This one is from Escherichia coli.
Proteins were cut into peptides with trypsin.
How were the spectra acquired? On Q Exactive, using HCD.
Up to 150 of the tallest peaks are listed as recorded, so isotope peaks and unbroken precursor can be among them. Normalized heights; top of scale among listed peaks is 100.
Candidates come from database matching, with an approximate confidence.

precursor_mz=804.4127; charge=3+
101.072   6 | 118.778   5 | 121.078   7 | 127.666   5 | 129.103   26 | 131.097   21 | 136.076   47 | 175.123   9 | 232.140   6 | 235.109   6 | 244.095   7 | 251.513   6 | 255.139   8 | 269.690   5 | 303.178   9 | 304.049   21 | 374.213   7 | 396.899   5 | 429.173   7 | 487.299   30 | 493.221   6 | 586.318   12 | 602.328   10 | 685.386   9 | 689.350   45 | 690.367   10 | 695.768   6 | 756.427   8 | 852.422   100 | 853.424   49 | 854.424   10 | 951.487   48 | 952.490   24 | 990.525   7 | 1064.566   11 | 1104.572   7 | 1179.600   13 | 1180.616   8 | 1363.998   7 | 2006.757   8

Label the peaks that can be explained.
y2 +GR 232.140; y3 +A 303.178; y4 +A 374.213; y5 +L 487.299; y6 +D 602.328; y7 +S 689.350; y8 +Y 852.422; y9 +V 951.487; y10 +L 1064.566; y11 +D 1179.600; b6 586.318; b7 +V 685.386; b8 +A 756.427; b10 +YA 990.525; b11 +N 1104.572; int. AY 235.109; int. QD 244.095; int. ANQD 429.173; imm(Q) 101.072; imm(Y) 136.076; y8 M+1 853.424; y8 M+2 854.424; y9 M+1 952.490

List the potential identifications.
SKGVDVVAYANQDLVYSDLAAGR
Certainty: almost certain, 99%
Other possibilities: nothing close

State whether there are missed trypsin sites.
Missed cleavage count: 1; located after K2.

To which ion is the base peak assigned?
m/z 852.422 is identified as y8, representing the last 8 residues (YSDLAAGR), charge 1+.

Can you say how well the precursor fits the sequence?
The calculated m/z is 804.4116, so the error is +1.4 ppm.

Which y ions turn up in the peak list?
y2, y3, y4, y5, y6, y7, y8, y9, y10 and y11.